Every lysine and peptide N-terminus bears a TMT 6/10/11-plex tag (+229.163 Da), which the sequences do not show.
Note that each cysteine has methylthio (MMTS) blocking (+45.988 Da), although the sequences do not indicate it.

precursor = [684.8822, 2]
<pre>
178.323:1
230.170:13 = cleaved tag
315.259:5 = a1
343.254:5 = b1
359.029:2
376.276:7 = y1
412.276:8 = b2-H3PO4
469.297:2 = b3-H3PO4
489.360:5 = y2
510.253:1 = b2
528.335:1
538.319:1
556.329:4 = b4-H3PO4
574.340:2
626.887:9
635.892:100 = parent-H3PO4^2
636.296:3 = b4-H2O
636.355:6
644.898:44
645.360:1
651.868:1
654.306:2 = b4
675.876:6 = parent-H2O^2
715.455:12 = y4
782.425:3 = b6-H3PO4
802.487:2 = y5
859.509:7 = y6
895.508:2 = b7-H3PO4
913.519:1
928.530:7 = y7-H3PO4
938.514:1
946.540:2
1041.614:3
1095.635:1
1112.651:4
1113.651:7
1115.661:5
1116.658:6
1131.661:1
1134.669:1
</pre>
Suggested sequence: IS[Phospho]GSPEIK (prob. 0.99)
Mods: phosphorylation on S2
Precursor mass error: +2.3 ppm
Explained intensity: 65%
Bond coverage: 6 of 7
Source protein: Titin (Ttn, A2ASS6)
Species: Mus musculus

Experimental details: organism=Mus musculus. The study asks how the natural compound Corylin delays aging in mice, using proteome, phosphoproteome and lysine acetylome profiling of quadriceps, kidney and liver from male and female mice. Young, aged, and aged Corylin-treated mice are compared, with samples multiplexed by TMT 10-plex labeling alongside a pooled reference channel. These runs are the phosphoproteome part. The sample: strain: C57BL/6J; material: quadriceps muscle; extract: TiO2 phosphopeptide enrichment (acetyl-lysine flow-through); sex: male; mixed groups: young, aged, aged + Corylin, pooled reference. Digestion was done with trypsin. The instrument in this experiment was Orbitrap Fusion Lumos.